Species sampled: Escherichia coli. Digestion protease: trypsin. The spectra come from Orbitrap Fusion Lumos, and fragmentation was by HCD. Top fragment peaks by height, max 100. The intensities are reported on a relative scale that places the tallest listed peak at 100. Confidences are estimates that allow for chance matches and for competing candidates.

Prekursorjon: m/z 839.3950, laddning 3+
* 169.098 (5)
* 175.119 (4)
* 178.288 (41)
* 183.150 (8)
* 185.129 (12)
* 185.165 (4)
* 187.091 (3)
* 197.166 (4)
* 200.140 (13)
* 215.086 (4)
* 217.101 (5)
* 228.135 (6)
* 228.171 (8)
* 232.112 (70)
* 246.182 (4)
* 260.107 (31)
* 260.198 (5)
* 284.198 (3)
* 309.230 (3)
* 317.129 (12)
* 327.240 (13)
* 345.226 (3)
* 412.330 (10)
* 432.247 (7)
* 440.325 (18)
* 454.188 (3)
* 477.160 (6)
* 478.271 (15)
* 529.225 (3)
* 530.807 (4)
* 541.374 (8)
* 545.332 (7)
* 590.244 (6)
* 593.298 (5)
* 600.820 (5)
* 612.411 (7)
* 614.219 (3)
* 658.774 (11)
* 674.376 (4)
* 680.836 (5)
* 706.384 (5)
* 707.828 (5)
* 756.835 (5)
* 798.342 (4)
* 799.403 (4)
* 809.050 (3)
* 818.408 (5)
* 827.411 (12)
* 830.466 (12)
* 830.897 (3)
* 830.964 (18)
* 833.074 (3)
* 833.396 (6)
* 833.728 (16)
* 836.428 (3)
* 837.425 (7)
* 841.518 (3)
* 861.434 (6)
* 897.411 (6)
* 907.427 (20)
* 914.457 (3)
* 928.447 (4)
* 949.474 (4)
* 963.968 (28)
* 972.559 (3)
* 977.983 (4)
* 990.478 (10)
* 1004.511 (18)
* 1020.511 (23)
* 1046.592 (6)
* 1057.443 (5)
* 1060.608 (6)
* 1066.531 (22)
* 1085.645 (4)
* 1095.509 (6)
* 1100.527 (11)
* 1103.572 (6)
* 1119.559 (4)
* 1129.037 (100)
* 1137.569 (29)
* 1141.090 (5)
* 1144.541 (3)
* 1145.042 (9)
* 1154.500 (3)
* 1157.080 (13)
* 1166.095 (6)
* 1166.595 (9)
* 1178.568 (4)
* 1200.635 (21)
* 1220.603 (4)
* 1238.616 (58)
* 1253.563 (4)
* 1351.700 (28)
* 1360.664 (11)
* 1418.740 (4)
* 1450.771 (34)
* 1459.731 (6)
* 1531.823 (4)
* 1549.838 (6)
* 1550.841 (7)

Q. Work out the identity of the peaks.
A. y2 at 246.182 | y4 at 432.247 | y5 at 545.332 | y6 at 674.376 | y9 at 1004.511 | y10 at 1103.572 | y11 at 1200.635 | y11++ at 600.820 | y12 at 1360.664 | y12++ at 680.836 | y13 at 1459.731 | y15++ at 827.411 | y16++ at 907.427 | y17++ at 963.968 | y18++ at 1020.511 | y19++ at 1100.527 | y20++ at 1129.037 | y21++ at 1178.568 | b2 at 260.107 | b3 at 317.129 | b4 at 477.160 | b5 at 590.244 | b9 at 1057.443 | b9++ at 529.225 | b11++ at 658.774 | b13++ at 756.835 | y2-H2O at 228.171 | y15-H2O++ at 818.408 | a2 at 232.112 | p-H2O+++ at 833.396 | internal-C(cam)GHV at 454.188 | p-H2O+++ isotope at 833.728

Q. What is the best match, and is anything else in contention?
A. C(cam)VGC(cam)LLC(cam)GHVC(cam)PVGC(cam)IELGEVK
Match confidence: very high

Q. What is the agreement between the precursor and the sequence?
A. Calc. m/z 839.3911, error +4.7 ppm.

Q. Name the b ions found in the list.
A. b2, b3, b4, b5, b9, b11 and b13.